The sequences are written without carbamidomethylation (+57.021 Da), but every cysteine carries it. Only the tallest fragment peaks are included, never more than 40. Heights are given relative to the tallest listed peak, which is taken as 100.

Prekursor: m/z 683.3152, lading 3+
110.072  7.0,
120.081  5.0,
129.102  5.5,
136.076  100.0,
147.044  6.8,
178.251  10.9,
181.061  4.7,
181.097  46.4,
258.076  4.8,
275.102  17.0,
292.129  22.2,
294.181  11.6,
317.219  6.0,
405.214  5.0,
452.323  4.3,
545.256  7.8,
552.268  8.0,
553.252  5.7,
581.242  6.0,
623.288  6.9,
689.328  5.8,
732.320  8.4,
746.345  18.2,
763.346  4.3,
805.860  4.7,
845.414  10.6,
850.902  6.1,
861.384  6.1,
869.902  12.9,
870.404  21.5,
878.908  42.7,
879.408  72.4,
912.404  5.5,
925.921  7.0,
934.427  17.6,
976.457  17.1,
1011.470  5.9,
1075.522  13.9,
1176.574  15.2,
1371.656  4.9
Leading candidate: YQGGSNAGHTVMVGHEEFK
Match probability: 99%
Other candidates: none
Modified residues: none | Elemental formula: C88H130N26O29S | Precursor mass error: +1.0 ppm | Intensity explained: 72% | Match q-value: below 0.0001 | Precursor neutral mass: 2046.924 Da | Residues whose order the peaks leave open: Y1-Q2, G3-H9, F18-K19
Peaks accounted for:
110.072  7.0 [immonium H],
120.081  5.0 [immonium F],
129.102  5.5 [y1-H2O+],
136.076  100.0 [immonium Y],
147.044  6.8 [?],
178.251  10.9 [?],
181.061  4.7 [?],
181.097  46.4 [?],
258.076  4.8 [?],
275.102  17.0 [b2-NH3+],
292.129  22.2 [b2+],
294.181  11.6 [y2+],
317.219  6.0 [?],
405.214  5.0 [y3-H2O+],
452.323  4.3 [?],
545.256  7.8 [?],
552.268  8.0 [y4+],
553.252  5.7 [?],
581.242  6.0 [?],
623.288  6.9 [?],
689.328  5.8 [y5+],
732.320  8.4 [?],
746.345  18.2 [y6+],
763.346  4.3 [?],
805.860  4.7 [?],
845.414  10.6 [y7+],
850.902  6.1 [?],
861.384  6.1 [?],
869.902  12.9 [y17-H2O++],
870.404  21.5 [y17-NH3++],
878.908  42.7 [y17++],
879.408  72.4 [y17++ isotope],
912.404  5.5 [?],
925.921  7.0 [?],
934.427  17.6 [y18-NH3++],
976.457  17.1 [y8+],
1011.470  5.9 [?],
1075.522  13.9 [y9+],
1176.574  15.2 [y10+],
1371.656  4.9 [?]

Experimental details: Taxonomy: Moorella thermoacetica ATCC 39073. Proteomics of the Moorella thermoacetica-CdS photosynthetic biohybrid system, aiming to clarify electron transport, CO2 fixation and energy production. Sample details: strain: ATCC 39073. Protein digestion was performed with trypsin. MS/MS on Orbitrap Fusion Lumos, fragmentation by HCD.